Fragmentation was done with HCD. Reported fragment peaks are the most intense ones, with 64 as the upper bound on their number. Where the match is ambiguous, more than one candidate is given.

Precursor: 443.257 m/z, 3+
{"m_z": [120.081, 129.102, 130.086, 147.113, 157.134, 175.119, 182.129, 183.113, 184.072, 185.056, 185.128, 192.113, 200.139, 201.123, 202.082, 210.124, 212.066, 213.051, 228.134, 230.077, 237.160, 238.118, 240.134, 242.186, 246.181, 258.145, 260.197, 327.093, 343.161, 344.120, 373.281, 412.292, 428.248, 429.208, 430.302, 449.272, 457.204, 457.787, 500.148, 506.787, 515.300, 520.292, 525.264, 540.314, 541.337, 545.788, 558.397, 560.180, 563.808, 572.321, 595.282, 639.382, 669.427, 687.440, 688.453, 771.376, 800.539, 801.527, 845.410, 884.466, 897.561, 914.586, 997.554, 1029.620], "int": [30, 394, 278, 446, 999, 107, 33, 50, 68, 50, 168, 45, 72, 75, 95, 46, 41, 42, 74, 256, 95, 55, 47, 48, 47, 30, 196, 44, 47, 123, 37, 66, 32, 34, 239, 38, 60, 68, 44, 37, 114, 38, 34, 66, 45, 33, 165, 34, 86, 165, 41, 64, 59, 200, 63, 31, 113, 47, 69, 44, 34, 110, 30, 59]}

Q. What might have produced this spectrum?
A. ALNDNLEKGLLK
Reliability: almost certain

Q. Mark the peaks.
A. y_1-H2O at 129.102, y_1-NH3 at 130.086, y_1 at 147.113, a_2 at 157.134, b_2 at 185.128, internal LN-CO at 200.139, internal ND-CO at 202.082, internal LN at 228.134, internal ND at 230.077, internal EK-H2O at 240.134, y_2-H2O at 242.186, internal EK at 258.145, y_2 at 260.197, internal LND at 343.161, internal NDN at 344.120, y_3 at 373.281, y_4-H2O at 412.292, internal LEKG at 428.248, y_4 at 430.302, y_8-NH3 2+ at 449.272, internal LNDN at 457.204, y_8 2+ at 457.787, y_9-NH3 2+ at 506.787, y_9 2+ at 515.300, y_5 at 558.397, y_10-NH3 2+ at 563.808, y_10 2+ at 572.321, y_6-H2O at 669.427, y_6 at 687.440